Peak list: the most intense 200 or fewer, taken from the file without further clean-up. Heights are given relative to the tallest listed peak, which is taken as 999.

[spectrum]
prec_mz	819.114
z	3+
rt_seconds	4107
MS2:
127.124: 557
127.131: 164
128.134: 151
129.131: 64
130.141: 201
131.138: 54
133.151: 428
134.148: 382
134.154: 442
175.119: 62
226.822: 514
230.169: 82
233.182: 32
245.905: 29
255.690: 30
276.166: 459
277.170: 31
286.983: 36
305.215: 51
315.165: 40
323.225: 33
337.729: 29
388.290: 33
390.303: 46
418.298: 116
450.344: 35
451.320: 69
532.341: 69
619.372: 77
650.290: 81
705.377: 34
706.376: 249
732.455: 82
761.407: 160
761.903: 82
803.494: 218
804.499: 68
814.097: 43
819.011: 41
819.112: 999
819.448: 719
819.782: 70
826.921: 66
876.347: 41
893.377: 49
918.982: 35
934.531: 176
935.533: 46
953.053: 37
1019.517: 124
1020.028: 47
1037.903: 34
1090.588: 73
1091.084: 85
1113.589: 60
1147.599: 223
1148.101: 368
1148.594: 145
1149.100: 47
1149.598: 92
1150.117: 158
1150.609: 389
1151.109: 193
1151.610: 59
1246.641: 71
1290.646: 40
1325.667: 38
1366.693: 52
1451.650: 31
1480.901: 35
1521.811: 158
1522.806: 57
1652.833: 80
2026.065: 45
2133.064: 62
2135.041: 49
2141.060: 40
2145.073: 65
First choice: (tmtpro)-INSLAMPVK(tmtpro)NEVC(cam)DTR, probability 99%
Modified residues: a TMTpro tag on the N-terminus, a TMTpro tag on K9 and carbamidomethylation on C13
Elemental formula: C92[13C]14H181N25[15N]4O32S2
Bonds covered: 12 of 15
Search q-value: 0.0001
Peak labels: 127.124 reporter | 127.131 reporter | 128.134 reporter | 129.131 reporter | 130.141 reporter | 131.138 reporter | 133.151 reporter | 134.148 reporter | 134.154 reporter | 175.119 y1 | 276.166 y2 | 277.170 y2 iso1 | 305.215 tag ion | 315.165 internal-NSL | 390.303 a1 | 418.298 b1 | 532.341 b2 | 619.372 b3 | 650.290 y5 | 732.455 b4 | 761.407 y10^2 | 761.903 y10^2 iso1 | 803.494 b5 | 804.499 b5 iso1 | 819.112 precursor^3 | 819.448 precursor^3 iso1 | 819.782 precursor^3 iso2 | 826.921 y11^2 | 876.347 y7-NH3 | 893.377 y7 | 918.982 y13^2 | 934.531 b6 | 935.533 b6 iso1 | 953.053 b12^2 | 1019.517 y15^2 | 1020.028 y15^2 iso1 | 1090.588 b14^2 | 1091.084 b14^2 iso1 | 1325.667 y8 | 1521.811 y10 | 1522.806 y10 iso1 | 1652.833 y11

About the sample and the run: Proteolysis: trypsin. Which instrument? Orbitrap Fusion Lumos.